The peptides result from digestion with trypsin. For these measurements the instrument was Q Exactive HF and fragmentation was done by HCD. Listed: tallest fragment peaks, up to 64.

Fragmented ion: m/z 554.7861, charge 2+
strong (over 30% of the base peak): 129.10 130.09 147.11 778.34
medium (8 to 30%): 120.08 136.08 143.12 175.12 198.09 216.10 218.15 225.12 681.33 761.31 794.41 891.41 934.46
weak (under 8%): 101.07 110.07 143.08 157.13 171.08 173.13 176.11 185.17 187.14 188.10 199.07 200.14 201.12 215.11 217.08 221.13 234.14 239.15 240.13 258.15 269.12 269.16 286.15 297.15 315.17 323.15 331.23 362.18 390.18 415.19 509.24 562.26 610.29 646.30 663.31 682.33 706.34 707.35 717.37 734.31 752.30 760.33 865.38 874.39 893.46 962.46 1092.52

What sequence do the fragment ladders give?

The precursor appears at m/z 554.7861 with charge 2+; its neutral mass is 1107.558 Da.

y series | from C-terminus | start H2O + H+ (19.018):
y1 147.11: +128.09 = K
y2 218.15: +71.04 = A
y3 331.23: +113.08 = L/I
MH+ minus the last y ion: 777.33 = an unresolved gap

Start at 1.007 (a proton) and follow the b series from the N-terminus:
b2 286.15: +285.14 = perhaps E + R, or V + W (order unknown)
b3 415.19: +129.04 = E
b4 562.26: +147.07 = F
b5 663.31: +101.05 = T
b6 778.34: +115.03 = D
b7 891.41: +113.07 = L/I
b8 962.46: +71.05 = A
From: last b ion; to: whole peptide (MH+ - H2O); difference: 128.09 = K

Sequence with mass gaps: [gap 285.14]EFTDLAK. L is written for L/I.

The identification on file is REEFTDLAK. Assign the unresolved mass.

RE weighs 285.144, for the gap of 285.14.
Peptide mass: 1107.556 Da (calculated).

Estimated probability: 99%
Peak assignments:
| m/z | ion |
|---|---|
| 120.08 | Imm-F |
| 129.10 | y1-H2O |
| 130.09 | y1-NH3 |
| 147.11 | y1 |
| 199.07 | internal TD-H2O |
| 200.14 | y2-H2O |
| 201.12 | y2-NH3 |
| 217.08 | internal TD |
| 218.15 | y2 |
| 269.12 | b2-NH3 |
| 286.15 | b2 |
| 323.15 | b5-H2O++ |
| 331.23 | y3 |
| 415.19 | b3 |
| 562.26 | b4 |
| 663.31 | b5 |
| 760.33 | b6-H2O |
| 761.31 | b6-NH3 |
| 778.34 | b6 |
| 874.39 | b7-NH3 |
| 891.41 | b7 |
| 934.46 | y8-H2O |
| 962.46 | b8 |